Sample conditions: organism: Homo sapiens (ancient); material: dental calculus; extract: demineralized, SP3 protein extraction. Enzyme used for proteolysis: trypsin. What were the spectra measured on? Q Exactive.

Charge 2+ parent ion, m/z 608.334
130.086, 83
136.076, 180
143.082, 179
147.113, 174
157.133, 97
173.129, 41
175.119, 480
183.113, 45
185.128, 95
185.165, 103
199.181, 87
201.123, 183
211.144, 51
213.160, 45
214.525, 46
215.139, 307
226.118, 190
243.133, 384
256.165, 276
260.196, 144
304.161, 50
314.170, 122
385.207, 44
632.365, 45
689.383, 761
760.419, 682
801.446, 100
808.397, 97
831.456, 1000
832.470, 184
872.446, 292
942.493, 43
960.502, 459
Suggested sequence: AALEAAGGSVELK
Probability: 65%
Other candidates: AALEAAGGSVEIK - 30%
These differ only by I and L, which have the same mass.
Neutral mass: 1214.653 Da
Peak assignments (first sequence):
831.46,y9
689.38,y7
760.42,y8
960.50,y10
243.13,internal LE
215.14,internal LE-CO
256.17,b3
143.08,b2
147.11,y1
260.20,y2
314.17,internal ALE
157.13,internal AL-CO
185.13,internal AL
130.09,y1-NH3
632.37,y6
385.21,b4
942.49,y10-H2O